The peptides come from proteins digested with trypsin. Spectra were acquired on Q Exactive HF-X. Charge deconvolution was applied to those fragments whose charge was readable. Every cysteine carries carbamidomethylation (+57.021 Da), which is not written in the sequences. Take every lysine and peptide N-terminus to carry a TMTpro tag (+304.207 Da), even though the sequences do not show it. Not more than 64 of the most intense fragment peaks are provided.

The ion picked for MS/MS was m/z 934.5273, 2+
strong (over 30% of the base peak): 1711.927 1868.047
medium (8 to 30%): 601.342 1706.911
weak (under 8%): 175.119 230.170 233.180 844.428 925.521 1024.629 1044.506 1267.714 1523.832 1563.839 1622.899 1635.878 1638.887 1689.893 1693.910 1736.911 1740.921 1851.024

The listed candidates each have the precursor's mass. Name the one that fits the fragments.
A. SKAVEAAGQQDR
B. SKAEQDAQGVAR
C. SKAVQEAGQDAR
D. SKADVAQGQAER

B (SKAEQDAQGVAR).

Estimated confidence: 0.99
Peaks accounted for: 175.12 = y1, 601.34 = y6, 844.43 = y8, 925.52 = p-H2O(2+), 1024.63 = b4, 1044.51 = y10, 1267.71 = b6, 1523.83 = b9, 1622.90 = b10, 1868.05 = p